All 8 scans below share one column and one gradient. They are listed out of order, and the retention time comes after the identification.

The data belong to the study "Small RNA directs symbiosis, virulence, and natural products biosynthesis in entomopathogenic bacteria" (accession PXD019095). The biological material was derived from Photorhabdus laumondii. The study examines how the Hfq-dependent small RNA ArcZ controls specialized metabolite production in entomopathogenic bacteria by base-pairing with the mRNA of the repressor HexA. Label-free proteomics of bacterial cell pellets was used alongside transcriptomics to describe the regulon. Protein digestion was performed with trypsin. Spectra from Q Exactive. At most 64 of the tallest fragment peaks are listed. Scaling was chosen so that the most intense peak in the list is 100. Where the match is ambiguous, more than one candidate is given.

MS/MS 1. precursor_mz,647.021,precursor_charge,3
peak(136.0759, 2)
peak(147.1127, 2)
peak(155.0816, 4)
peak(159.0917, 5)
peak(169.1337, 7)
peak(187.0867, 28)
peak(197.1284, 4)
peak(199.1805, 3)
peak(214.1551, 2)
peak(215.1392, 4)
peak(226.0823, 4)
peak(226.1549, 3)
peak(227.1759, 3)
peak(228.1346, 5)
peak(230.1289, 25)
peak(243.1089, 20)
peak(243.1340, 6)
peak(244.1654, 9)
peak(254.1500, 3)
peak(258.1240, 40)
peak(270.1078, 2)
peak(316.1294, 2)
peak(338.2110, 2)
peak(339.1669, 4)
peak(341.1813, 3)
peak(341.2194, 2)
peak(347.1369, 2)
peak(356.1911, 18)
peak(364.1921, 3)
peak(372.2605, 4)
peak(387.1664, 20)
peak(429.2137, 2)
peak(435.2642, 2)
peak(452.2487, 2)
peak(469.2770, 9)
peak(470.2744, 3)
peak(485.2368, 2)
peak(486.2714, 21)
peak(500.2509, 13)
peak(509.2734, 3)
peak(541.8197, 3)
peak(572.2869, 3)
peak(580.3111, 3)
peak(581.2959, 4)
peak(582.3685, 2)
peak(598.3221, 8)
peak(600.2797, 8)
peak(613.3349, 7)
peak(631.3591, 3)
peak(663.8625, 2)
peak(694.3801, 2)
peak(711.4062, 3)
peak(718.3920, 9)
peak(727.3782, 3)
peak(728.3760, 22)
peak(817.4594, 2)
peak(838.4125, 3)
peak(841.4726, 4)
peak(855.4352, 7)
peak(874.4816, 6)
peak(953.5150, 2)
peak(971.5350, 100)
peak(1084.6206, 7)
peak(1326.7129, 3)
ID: AWELINQIPGVSC(+57.02)VKPK - 99%
What each peak is:
m/z 971.5350: y9
m/z 258.1240: b2
m/z 230.1289: a2
m/z 486.2714: y9++
m/z 243.1089: int(NQ)
m/z 387.1664: b3
m/z 356.1911: int(INQ)
m/z 500.2509: b4
m/z 244.1654: y2
m/z 469.2770: int(LINQ)
m/z 718.3920: y6
m/z 600.2797: int(PGVSC(+57.02)V)
m/z 855.4352: b7
m/z 1084.6206: y10
m/z 613.3349: b5
m/z 874.4816: y8
m/z 243.1340: int(EL)
m/z 228.1346: int(IN)
m/z 159.0917: imm. W
m/z 155.0816: int(PG)
m/z 372.2605: y3
m/z 841.4726: y15++
m/z 215.1392: int(EL-CO)
m/z 838.4125: b7-NH3
m/z 226.1549: y2-H2O
m/z 711.4062: y13-H2O++
m/z 470.2744: int(LINQ) isotope
m/z 199.1805: int(LI-CO)
m/z 254.1500: int(PGV)
m/z 727.3782: b6
m/z 1326.7129: y12
m/z 631.3591: y5
m/z 227.1759: int(LI)
m/z 341.1813: int(PGVS)
m/z 817.4594: y7
m/z 316.1294: int(WE)
m/z 347.1369: int(VSC(+57.02))
m/z 953.5150: y9-H2O
m/z 663.8625: y12++
m/z 147.1127: y1
m/z 429.2137: int(WEL)
m/z 341.2194: int(LIN)
Retention time: 55.6 min

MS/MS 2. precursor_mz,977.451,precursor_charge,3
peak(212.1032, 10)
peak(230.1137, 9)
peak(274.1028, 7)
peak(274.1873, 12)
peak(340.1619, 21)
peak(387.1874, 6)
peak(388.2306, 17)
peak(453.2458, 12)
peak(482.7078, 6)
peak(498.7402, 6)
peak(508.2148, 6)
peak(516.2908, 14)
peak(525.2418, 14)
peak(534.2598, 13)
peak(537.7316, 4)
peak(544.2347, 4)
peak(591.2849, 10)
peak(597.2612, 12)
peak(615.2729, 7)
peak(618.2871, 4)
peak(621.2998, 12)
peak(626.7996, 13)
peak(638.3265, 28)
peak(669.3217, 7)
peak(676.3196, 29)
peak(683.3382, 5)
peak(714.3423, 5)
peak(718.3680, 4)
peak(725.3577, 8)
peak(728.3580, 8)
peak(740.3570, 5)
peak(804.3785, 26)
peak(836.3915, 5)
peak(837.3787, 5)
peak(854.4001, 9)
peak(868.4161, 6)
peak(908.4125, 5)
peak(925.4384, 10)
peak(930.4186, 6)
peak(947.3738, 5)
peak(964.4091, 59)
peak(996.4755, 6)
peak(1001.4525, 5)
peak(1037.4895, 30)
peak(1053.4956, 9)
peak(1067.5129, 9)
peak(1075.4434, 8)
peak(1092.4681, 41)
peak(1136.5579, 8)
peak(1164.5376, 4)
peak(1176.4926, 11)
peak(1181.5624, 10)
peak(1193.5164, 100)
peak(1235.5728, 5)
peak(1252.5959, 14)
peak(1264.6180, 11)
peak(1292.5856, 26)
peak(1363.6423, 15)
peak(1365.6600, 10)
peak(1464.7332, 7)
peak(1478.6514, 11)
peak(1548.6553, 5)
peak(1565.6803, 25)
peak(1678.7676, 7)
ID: ANPNQLSEAQQALSDAVTQC(+57.02)QC(+57.02)QNVR - 99%
What each peak is:
m/z 1193.5164: y9
m/z 964.4091: y7
m/z 1092.4681: y8
m/z 676.3196: y5
m/z 638.3265: b6
m/z 1292.5856: y10
m/z 804.3785: y6
m/z 1565.6803: y13
m/z 340.1619: int(PNQ)
m/z 388.2306: y3
m/z 525.2418: b5
m/z 1252.5959: b12
m/z 516.2908: y4
m/z 597.2612: y9++
m/z 621.2998: b6-NH3
m/z 453.2458: int(PNQL)
m/z 274.1873: y2
m/z 1478.6514: y12
m/z 1176.4926: y9-NH3
m/z 1181.5624: b11
m/z 212.1032: int(NP)
m/z 925.4384: b9
m/z 1053.4956: b10
m/z 230.1137: int(TQ)
m/z 854.4001: b8
m/z 1075.4434: y8-NH3
m/z 725.3577: b7
m/z 1678.7676: y14
m/z 669.3217: int(PNQLSE)
m/z 274.1028: int(SDA)
m/z 482.7078: y7++
m/z 387.1874: int(ALSD)
m/z 508.2148: b5-NH3
m/z 1235.5728: b12-NH3
m/z 947.3738: y7-NH3
m/z 908.4125: b9-NH3
m/z 837.3787: b8-NH3
m/z 1548.6553: y13-NH3
m/z 836.3915: b8-H2O
m/z 1164.5376: b11-NH3
Probable co-eluting peptide: MSTGLTVQVPEYISSGER (2+, m/z 977.48): b6 591.2849, y9 1037.4895, y10 1136.5579, y11 1264.6180, y13 1464.7332
Retention time: 50.5 min

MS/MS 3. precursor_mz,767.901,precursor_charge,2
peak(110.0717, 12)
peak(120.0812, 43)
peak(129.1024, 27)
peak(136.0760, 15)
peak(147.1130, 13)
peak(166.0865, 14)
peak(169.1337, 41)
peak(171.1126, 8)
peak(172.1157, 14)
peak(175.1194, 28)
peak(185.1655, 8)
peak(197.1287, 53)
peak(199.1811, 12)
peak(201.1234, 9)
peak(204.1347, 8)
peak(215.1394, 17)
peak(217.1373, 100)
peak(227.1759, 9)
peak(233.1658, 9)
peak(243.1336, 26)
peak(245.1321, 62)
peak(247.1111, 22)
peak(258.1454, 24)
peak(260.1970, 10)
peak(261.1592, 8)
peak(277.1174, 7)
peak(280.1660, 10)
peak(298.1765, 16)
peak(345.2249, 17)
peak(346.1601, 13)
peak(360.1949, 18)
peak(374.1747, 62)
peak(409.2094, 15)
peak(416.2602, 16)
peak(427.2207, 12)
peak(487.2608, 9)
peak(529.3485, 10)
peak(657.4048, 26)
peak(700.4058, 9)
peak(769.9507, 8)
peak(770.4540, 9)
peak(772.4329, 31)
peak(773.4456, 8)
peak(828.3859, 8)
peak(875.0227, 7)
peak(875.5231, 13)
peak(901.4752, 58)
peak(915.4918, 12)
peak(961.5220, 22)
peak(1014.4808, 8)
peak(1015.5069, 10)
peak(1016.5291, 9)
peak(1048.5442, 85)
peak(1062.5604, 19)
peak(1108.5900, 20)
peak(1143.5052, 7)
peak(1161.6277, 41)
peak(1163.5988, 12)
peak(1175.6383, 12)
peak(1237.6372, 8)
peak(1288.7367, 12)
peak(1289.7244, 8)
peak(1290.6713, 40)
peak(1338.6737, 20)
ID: MLELFEDQLAGIR - 99%
What each peak is:
m/z 217.1373: a2
m/z 1048.5442: y9
m/z 245.1321: b2
m/z 374.1747: b3
m/z 901.4752: y8
m/z 120.0812: imm. F
m/z 1161.6277: y10
m/z 1290.6713: y11
m/z 772.4329: y7
m/z 175.1194: y1
m/z 243.1336: int(LE)
m/z 657.4048: y6
m/z 345.2249: y3
m/z 215.1394: int(LE-CO)
m/z 416.2602: y4
m/z 529.3485: y5
m/z 487.2608: b4
m/z 233.1658: int(LF-CO)
m/z 261.1592: int(LF)
m/z 773.4456: y7 isotope
m/z 171.1126: int(GI)
m/z 277.1174: int(FE)
Retention time: 66.3 min

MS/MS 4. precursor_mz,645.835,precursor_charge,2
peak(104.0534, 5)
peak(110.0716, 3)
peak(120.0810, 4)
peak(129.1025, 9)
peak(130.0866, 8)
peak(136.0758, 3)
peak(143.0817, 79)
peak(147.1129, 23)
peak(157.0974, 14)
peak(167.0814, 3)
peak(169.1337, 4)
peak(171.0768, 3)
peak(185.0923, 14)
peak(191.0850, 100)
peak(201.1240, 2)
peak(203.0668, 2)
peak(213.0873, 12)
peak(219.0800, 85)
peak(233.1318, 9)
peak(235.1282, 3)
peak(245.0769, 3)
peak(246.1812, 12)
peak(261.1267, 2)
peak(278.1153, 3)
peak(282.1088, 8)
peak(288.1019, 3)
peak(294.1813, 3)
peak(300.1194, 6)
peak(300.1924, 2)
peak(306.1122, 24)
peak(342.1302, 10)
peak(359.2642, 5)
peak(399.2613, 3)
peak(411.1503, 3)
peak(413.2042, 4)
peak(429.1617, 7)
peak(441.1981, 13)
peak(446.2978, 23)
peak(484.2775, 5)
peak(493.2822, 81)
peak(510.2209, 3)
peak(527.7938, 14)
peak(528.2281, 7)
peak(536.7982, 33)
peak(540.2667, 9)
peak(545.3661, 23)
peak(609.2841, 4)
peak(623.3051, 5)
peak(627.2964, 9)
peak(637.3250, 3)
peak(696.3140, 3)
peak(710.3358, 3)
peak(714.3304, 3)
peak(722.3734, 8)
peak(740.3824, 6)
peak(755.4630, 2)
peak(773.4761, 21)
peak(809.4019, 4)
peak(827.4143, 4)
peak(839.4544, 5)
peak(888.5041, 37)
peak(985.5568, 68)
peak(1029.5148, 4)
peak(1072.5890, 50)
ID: SMSPDEVVSLVK - 99%
What each peak is:
m/z 191.0850: a2
m/z 219.0800: b2
m/z 493.2822: y9++
m/z 985.5568: y9
m/z 1072.5890: y10
m/z 888.5041: y8
m/z 536.7982: y10++
m/z 306.1122: b3
m/z 545.3661: y5
m/z 147.1129: y1
m/z 446.2978: y4
m/z 773.4761: y7
m/z 157.0974: int(SP-CO)
m/z 527.7938: y10-H2O++
m/z 185.0923: int(SP)
m/z 441.1981: int(PDEV)
m/z 213.0873: int(PD)
m/z 246.1812: y2
m/z 342.1302: int(PDE)
m/z 129.1025: y1-H2O
m/z 627.2964: int(PDEVVS)
m/z 540.2667: int(PDEVV)
m/z 282.1088: int(SPD-H2O)
m/z 130.0866: y1-NH3
m/z 429.1617: int(SPDE)
m/z 300.1194: int(SPD)
m/z 104.0534: imm. M
m/z 359.2642: y3
m/z 484.2775: y9-H2O++
m/z 288.1019: b3-H2O
m/z 399.2613: int(VVSL)
m/z 167.0814: int(SP-H2O)
m/z 637.3250: parent-NH3++
m/z 278.1153: a3
m/z 245.0769: int(DE)
m/z 755.4630: y7-H2O
m/z 300.1924: int(VSL)
m/z 201.1240: int(SL)
Retention time: 48.3 min

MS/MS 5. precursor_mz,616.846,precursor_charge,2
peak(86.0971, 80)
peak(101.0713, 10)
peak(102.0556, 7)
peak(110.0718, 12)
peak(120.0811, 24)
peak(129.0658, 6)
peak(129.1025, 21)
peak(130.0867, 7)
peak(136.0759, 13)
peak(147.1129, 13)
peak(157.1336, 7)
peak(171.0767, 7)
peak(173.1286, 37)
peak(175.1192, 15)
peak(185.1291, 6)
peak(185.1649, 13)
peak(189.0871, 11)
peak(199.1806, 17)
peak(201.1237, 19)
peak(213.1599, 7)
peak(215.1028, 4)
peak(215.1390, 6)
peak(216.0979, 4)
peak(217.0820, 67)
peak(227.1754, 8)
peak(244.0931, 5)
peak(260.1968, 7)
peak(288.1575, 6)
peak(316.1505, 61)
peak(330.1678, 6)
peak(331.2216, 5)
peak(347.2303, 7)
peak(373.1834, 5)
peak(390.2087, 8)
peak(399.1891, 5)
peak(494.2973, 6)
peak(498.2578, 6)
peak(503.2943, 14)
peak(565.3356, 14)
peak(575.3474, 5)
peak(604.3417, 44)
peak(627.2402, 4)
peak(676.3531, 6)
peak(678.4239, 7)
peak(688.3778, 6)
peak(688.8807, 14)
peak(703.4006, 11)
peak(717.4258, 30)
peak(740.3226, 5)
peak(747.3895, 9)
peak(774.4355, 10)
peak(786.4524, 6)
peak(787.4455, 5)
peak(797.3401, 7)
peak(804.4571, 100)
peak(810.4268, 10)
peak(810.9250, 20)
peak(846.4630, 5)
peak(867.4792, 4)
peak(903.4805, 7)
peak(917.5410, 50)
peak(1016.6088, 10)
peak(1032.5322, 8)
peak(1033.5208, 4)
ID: TDVLSLTINTR - 99%
What each peak is:
m/z 804.4571: y7
m/z 86.0971: imm. L/I
m/z 217.0820: b2
m/z 316.1505: b3
m/z 917.5410: y8
m/z 604.3417: y5
m/z 173.1286: int(LS-CO)
m/z 717.4258: y6
m/z 201.1237: int(LS)
m/z 175.1192: y1
m/z 503.2943: y4
m/z 185.1649: int(VL-CO)
m/z 189.0871: a2
m/z 1016.6088: y9
m/z 390.2087: y3
m/z 213.1599: int(VL)
m/z 288.1575: a3
m/z 215.1390: int(LT)
m/z 498.2578: b5-H2O
m/z 786.4524: y7-H2O
m/z 373.1834: y3-NH3
m/z 787.4455: y7-H2O isotope
m/z 215.1028: int(DV)
m/z 216.0979: int(NT)
Retention time: 46.3 min

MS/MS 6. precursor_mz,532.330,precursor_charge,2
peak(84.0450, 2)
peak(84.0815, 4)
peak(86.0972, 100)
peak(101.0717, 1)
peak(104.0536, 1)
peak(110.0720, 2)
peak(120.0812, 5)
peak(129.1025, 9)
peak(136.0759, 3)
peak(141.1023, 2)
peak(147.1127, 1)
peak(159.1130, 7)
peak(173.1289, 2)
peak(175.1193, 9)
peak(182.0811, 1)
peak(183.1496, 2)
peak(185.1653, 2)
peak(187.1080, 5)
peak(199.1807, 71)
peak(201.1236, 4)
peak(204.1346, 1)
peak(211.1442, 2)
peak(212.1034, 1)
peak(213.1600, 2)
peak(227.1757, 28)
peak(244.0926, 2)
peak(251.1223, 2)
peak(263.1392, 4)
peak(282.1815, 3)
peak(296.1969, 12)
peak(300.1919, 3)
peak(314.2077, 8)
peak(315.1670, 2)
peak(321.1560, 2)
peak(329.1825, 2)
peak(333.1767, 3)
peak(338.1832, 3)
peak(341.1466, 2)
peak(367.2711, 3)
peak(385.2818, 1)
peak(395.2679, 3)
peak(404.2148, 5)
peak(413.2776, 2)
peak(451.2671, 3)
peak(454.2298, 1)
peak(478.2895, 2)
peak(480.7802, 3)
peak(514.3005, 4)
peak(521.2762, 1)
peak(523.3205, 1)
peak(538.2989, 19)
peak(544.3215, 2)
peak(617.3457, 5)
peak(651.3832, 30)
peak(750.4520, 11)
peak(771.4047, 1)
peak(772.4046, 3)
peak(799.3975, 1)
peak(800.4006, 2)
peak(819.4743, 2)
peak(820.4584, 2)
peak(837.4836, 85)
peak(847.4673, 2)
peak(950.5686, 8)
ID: LLSVLSLYR - 99%
What each peak is:
m/z 86.0972: imm. L/I
m/z 837.4836: y7
m/z 199.1807: a2
m/z 651.3832: y5
m/z 227.1757: b2
m/z 538.2989: y4
m/z 296.1969: b3-H2O
m/z 750.4520: y6
m/z 175.1193: y1
m/z 314.2077: b3
m/z 950.5686: y8
m/z 159.1130: int(SV-CO)
m/z 187.1080: int(SV)
m/z 201.1236: int(LS)
m/z 451.2671: y3
m/z 395.2679: b4-H2O
m/z 282.1815: int(LSV-H2O)
m/z 136.0759: imm. Y
m/z 300.1919: int(LSV)
m/z 338.1832: y2
m/z 819.4743: y7-H2O
m/z 173.1289: int(LS-CO)
m/z 321.1560: y2-NH3
m/z 185.1653: int(VL-CO)
m/z 820.4584: y7-NH3
m/z 413.2776: b4
m/z 213.1600: int(VL)
m/z 385.2818: a4
m/z 523.3205: parent-H2O++
m/z 521.2762: y4-NH3
Retention time: 58.8 min

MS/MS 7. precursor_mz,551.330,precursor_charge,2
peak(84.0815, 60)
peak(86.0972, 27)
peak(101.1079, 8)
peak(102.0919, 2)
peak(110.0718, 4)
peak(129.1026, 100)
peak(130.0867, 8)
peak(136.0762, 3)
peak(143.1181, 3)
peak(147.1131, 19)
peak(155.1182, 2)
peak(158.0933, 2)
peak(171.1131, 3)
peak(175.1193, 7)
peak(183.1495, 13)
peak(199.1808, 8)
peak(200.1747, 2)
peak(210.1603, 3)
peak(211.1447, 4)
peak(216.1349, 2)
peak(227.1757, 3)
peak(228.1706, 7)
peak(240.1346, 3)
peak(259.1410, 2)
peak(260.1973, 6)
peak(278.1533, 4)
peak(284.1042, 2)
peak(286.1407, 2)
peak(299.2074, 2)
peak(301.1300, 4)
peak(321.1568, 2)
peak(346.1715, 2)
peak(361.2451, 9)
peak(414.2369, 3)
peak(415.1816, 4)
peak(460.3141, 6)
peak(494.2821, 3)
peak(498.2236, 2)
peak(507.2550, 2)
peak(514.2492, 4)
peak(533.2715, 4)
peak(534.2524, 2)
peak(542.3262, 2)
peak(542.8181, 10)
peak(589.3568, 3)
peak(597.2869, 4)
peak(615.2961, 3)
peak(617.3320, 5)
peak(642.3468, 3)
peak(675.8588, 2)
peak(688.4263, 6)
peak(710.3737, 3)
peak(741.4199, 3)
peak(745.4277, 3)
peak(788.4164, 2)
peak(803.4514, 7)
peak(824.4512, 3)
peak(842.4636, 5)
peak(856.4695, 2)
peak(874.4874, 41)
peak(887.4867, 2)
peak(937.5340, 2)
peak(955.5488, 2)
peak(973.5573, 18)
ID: KVADVEVTIK - 99%
What each peak is:
m/z 129.1026: y1-H2O
m/z 84.0815: imm. K-NH3
m/z 874.4874: y8
m/z 86.0972: imm. L/I
m/z 147.1131: y1
m/z 973.5573: y9
m/z 542.8181: parent-NH3++
m/z 361.2451: y3
m/z 130.0867: y1-NH3
m/z 101.1079: a1
m/z 228.1706: b2
m/z 803.4514: y7
m/z 260.1973: y2
m/z 688.4263: y6
m/z 460.3141: y4
m/z 842.4636: b8
m/z 211.1447: b2-NH3
m/z 415.1816: int(ADVE)
m/z 824.4512: b8-H2O
m/z 210.1603: b2-H2O
m/z 589.3568: y5
m/z 642.3468: b6
m/z 143.1181: int(VA-CO)
m/z 741.4199: b7
m/z 171.1131: int(VA)
m/z 414.2369: b4
m/z 955.5488: b9
m/z 200.1747: a2
m/z 542.3262: parent-H2O++
m/z 299.2074: b3
m/z 937.5340: b9-H2O
m/z 286.1407: int(VAD)
Retention time: 22.8 min

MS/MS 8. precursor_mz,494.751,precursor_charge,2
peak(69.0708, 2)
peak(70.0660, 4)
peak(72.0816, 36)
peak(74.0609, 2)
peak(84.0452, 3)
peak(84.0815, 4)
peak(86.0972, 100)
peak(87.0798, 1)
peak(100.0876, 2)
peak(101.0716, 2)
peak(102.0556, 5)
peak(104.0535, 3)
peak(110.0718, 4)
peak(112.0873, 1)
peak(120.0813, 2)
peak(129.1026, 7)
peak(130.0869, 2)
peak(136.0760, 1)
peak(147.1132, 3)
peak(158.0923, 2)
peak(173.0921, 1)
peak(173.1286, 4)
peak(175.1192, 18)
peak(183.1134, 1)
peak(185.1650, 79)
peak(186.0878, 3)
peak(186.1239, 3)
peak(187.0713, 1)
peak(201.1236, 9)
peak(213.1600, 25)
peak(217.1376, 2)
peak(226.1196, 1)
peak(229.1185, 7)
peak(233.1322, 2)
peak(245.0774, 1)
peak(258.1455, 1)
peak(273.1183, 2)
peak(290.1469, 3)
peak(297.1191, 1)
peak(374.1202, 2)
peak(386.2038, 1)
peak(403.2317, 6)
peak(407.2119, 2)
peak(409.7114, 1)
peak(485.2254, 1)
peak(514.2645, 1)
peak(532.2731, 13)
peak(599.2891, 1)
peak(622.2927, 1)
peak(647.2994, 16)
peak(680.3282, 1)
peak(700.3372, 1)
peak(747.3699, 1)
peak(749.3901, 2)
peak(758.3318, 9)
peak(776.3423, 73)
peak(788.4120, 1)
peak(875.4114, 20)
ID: IVEDEIDR - 99%
What each peak is:
m/z 86.0972: imm. L/I
m/z 185.1650: a2
m/z 776.3423: y6
m/z 72.0816: imm. V
m/z 213.1600: b2
m/z 875.4114: y7
m/z 175.1192: y1
m/z 647.2994: y5
m/z 532.2731: y4
m/z 201.1236: int(VE-CO)
m/z 758.3318: y6-H2O
m/z 229.1185: int(VE)
m/z 403.2317: y3
m/z 102.0556: imm. E
m/z 290.1469: y2
m/z 84.0452: imm. E-H2O
m/z 273.1183: y2-NH3
m/z 374.1202: int(EDE)
m/z 158.0923: y1-NH3
m/z 386.2038: y3-NH3
m/z 245.0774: int(ED)
m/z 514.2645: y4-H2O
m/z 112.0873: imm. R-NH3
Retention time: 18.8 min